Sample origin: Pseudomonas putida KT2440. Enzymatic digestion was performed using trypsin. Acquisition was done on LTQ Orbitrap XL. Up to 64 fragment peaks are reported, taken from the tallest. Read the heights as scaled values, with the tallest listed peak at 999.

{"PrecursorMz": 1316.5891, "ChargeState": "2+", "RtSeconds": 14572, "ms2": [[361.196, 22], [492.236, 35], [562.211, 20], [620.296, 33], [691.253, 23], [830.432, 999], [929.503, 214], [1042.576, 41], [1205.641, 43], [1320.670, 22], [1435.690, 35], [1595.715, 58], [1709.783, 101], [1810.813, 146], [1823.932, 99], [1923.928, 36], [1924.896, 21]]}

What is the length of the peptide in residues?
21 residues long.

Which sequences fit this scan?
  ETSFDELTNC[Carbamidomethyl]DDYIVPLQMWR (confidence 99%)

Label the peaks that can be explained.
y2: 361.196
y3: 492.236
b5-H2O: 562.211
y4: 620.296
b6-H2O: 691.253
y6: 830.432
y7: 929.503
y8: 1042.576
y9: 1205.641
y10: 1320.670
y11: 1435.690
y12: 1595.715
y13: 1709.783
y14: 1810.813
y15: 1923.928

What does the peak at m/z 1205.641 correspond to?
Identity of m/z 1205.641: y9 - the last 9 residues (YIVPLQMWR), charge 1+.

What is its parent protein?
DUF934 domain-containing protein (PP_2370, Q88KC0), residues 21 to 41.

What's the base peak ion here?
The peak at m/z 830.432 is assigned to y6, which represents the last 6 residues (PLQMWR), charge 1+.